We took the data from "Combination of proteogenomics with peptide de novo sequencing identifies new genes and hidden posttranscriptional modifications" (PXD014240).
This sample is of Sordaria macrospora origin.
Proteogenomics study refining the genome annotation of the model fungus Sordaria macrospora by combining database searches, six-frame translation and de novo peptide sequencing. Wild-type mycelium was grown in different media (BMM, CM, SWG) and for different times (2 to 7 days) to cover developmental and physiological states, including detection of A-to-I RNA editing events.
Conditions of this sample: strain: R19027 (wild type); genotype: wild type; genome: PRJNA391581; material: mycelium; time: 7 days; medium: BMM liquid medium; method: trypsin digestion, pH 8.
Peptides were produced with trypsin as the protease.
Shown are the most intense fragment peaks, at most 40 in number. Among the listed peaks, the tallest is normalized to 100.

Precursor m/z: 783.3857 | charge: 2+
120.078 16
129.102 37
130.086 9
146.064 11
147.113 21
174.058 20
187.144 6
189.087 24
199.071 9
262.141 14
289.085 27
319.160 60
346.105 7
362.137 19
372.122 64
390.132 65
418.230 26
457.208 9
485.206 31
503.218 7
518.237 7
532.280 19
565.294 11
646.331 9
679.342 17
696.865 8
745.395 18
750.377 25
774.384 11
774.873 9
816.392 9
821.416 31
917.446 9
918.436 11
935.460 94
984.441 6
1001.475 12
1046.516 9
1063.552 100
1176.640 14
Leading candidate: (+42.01)-MDTIKNAANFVGDK (high)
Calculated monoisotopic mass: 1564.7555 Da
Intensity explained: 89%
Bond coverage: 13 of 13
Organism: Sordaria macrospora
Peak identities:
m/z 147.11: y1
m/z 262.14: y2
m/z 319.16: y3
m/z 418.23: y4
m/z 565.29: y5
m/z 679.34: y6
m/z 750.38: y7
m/z 821.42: y8
m/z 935.46: y9
m/z 1063.55: y10
m/z 532.28: y10(2+)
m/z 1176.64: y11
m/z 696.87: y13(2+)
m/z 174.06: b1
m/z 289.09: b2
m/z 390.13: b3
m/z 503.22: b4
m/z 816.39: b7
m/z 1001.48: b9
m/z 129.10: y1-H2O
m/z 130.09: y1-NH3
m/z 917.45: y9-H2O
m/z 918.44: y9-NH3
m/z 1046.52: y10-NH3
m/z 372.12: b3-H2O
m/z 485.21: b4-H2O
m/z 984.44: b9-NH3
m/z 146.06: a1
m/z 362.14: a3
m/z 774.38: precursor-H2O(2+)
m/z 774.87: precursor-NH3(2+)